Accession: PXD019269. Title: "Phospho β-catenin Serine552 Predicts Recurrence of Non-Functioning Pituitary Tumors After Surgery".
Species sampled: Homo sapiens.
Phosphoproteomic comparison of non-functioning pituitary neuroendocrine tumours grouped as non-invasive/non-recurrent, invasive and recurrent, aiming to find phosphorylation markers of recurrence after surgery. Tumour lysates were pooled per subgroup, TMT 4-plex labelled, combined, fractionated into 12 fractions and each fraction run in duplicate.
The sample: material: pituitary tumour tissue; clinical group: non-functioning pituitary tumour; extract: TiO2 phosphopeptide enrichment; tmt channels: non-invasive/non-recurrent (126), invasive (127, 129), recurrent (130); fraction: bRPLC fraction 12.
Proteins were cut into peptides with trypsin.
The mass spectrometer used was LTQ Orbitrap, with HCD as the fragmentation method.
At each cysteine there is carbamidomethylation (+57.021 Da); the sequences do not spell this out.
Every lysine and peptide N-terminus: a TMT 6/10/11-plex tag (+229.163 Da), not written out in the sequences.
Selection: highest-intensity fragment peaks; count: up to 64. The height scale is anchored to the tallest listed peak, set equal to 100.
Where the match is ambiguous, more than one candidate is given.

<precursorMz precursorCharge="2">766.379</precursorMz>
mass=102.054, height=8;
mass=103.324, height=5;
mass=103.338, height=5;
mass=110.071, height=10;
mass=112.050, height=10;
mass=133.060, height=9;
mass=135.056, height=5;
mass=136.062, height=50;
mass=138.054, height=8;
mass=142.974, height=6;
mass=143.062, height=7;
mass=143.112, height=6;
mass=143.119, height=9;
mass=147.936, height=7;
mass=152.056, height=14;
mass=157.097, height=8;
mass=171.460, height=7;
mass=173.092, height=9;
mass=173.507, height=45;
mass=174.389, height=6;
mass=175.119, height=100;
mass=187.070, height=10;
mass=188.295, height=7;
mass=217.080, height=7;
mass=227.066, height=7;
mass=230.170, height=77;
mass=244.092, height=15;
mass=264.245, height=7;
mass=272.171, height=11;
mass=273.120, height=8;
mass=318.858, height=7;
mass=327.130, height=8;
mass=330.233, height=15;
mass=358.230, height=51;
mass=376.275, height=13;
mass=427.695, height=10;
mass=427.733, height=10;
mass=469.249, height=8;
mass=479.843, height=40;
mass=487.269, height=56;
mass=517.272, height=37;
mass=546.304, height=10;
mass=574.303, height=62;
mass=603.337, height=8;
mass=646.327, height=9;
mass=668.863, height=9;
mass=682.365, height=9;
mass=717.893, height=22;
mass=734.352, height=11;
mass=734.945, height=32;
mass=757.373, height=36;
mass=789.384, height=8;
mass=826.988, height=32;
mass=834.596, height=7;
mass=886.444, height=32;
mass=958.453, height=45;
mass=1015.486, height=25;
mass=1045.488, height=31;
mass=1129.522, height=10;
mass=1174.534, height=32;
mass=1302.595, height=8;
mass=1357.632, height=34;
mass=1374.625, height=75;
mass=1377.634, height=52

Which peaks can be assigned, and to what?
y1 = 175.119, cleaved tag = 230.170, b3 = 574.303, b2 = 487.269, b1 = 358.230, y8 = 958.453, y4 = 517.272, parent-H2O++ = 757.373, b10 = 1357.632, y10 = 1174.534, b6 = 886.444, y9 = 1045.488, b7 = 1015.486, int EN = 244.092, a1 = 330.233, b8 = 1129.522, a3 = 546.304, imm E = 102.054, y2-NH3 = 273.120, int ES = 217.080

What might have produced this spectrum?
{"QESPSQENIDR": "99%"}

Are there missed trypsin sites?
Missed cleavages: none.

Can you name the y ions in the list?
y1, y4, y8, y9 and y10.